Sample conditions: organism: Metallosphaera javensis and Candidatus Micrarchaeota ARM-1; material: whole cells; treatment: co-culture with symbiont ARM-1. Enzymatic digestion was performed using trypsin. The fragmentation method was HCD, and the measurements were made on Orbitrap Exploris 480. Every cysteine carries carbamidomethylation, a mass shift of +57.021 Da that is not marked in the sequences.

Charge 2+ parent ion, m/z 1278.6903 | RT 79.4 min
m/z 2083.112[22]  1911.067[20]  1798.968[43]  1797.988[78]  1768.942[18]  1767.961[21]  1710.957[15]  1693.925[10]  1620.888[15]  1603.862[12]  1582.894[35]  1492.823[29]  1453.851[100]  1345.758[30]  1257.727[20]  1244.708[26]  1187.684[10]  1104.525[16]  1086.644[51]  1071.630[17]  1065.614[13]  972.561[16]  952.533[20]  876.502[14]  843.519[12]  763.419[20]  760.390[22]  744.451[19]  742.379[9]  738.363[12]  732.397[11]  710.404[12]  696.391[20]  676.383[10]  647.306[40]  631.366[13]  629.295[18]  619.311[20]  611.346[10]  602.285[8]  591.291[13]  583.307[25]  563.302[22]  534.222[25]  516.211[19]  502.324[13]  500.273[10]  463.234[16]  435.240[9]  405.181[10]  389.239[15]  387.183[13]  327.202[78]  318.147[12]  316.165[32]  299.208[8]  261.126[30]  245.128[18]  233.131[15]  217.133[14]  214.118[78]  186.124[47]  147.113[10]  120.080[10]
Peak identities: 120.080: Imm-F, 147.113: y1, 186.124: a2, 214.118: b2, 299.208: a3, 316.165: PFA internal, 327.202: b3, 463.234: FPFA internal, 563.302: y5, 591.291: PFAFQ internal, 676.383: y6, 738.363: PFAFQF internal, 763.419: y7, 876.502: y8, 972.561: y9-NH3, 1086.644: y10, 1187.684: y11, 1244.708: y12, 1345.758: y13, 1492.823: y14, 1603.862: y15-NH3, 1620.888: y15, 1767.961: y16, 2083.112: y19
First choice: NVLFPFAFQFTGTPILSISESIK, probability 0.99
Elemental formula: C123H186N26O33 | Mass error: -0.6 ppm | Bonds covered: 15 of 22 | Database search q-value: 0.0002 | Order not fixed by the main ion series: N1-V2, P5-A7, P14-I15, S19-I22